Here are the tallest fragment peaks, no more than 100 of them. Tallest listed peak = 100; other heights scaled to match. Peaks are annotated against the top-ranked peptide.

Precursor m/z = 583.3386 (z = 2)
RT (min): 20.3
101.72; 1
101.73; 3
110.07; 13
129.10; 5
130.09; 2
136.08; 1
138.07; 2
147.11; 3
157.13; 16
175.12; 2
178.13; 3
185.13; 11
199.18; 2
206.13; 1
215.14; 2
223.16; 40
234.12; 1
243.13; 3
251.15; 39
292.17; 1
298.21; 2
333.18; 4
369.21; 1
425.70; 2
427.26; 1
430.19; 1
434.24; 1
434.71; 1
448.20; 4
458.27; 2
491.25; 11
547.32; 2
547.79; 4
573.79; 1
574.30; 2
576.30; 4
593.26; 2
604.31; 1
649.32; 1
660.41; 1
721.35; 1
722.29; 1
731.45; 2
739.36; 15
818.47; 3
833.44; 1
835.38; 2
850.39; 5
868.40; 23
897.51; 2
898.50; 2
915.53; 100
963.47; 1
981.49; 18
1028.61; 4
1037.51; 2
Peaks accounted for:
mz,ion
175.12,y1
434.24,y4
547.32,y5
660.41,y6
731.45,y7
818.47,y8
915.53,y9
458.27,y9 2+
1028.61,y10
251.15,b2
897.51,y9-H2O
898.50,y9-NH3
223.16,a2
157.13,int. AI-CO
185.13,int. AI
298.21,int. AIL
369.21,int. LPSA
110.07,imm. H
Rank 1: HLPSAILSTAR [0.99]
Mods: none; Elemental formula: C51H88N16O15; Theoretical neutral mass: 1164.6615 Da; Error: +1.0 ppm; Backbone bonds with an ion: 8 of 10; Source protein: ADP-dependent (S)-NAD(P)H-hydrate dehydratase (nnrD, B2URH2); Residues: 483-493; Organism: Akkermansia muciniphila; Neutral mass: 1164.663 Da

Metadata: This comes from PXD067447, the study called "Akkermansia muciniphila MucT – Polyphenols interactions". The sample was obtained from Akkermansia muciniphila ATCC BAA-835. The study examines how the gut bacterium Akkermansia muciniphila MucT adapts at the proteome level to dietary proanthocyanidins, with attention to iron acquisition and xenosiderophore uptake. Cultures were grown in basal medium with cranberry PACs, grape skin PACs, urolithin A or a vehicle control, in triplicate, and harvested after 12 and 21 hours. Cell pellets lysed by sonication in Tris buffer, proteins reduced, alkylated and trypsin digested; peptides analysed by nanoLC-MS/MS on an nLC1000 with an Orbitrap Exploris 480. Sample conditions: strain: MucT (ATCC BAA-835); material: cells; medium: basal medium; treatment: vehicle control; time: 12 h. enzyme=trypsin. How were the spectra acquired? On Orbitrap Exploris 480, using HCD.